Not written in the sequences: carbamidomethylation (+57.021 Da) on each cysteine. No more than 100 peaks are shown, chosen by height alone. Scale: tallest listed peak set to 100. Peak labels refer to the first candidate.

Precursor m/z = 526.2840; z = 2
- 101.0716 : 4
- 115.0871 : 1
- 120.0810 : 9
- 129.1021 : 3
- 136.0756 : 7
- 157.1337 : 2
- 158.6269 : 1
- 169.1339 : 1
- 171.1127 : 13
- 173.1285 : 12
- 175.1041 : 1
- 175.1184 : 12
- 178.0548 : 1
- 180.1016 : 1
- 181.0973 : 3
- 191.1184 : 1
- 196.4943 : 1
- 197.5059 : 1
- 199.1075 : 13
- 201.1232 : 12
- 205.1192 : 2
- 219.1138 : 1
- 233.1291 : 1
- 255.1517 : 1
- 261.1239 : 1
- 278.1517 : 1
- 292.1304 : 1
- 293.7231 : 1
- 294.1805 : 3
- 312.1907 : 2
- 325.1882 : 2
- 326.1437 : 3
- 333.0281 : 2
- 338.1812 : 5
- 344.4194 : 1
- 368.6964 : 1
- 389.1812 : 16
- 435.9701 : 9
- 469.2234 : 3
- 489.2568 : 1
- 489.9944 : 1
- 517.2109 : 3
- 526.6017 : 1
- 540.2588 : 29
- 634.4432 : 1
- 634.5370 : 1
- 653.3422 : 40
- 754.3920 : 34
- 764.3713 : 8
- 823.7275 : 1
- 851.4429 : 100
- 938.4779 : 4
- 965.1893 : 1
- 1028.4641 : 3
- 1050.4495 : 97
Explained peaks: immonium Y 136.0756 | PT-CO internal 171.1127 | a2 173.1285 | y1 175.1184 | PT-H2O internal 181.0973 | PT internal 199.1075 | b2 201.1232 | PTL-H2O internal 294.1805 | PTL internal 312.1907 | y2 338.1812 | y6-H2O++ 368.6964 | y3 469.2234 | y4 540.2588 | y5 653.3422 | y6 754.3920 | y7 851.4429 | y8 938.4779
Call: LSPTLAMYR [high]
Modifications: none
Theoretical neutral mass: 1050.5532 Da
Mass error: +0.2 ppm
Share of listed intensity explained: 61%
Bond coverage: 8 of 8
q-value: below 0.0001
Neutral mass: 1050.553 Da

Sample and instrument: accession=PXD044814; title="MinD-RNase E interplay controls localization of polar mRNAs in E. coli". Organism(s): Escherichia coli. The sample: strain: chi1488 (minicell-producing); material: minicells (cell poles); extract: anti-GFP pull-down of MS2-GFP-bound RNA, on-bead tryptic digest. The protease used was trypsin. Instrument of acquisition: Q Exactive Plus. Where isotope peaks gave a fragment's charge, it was converted to its singly charged m/z.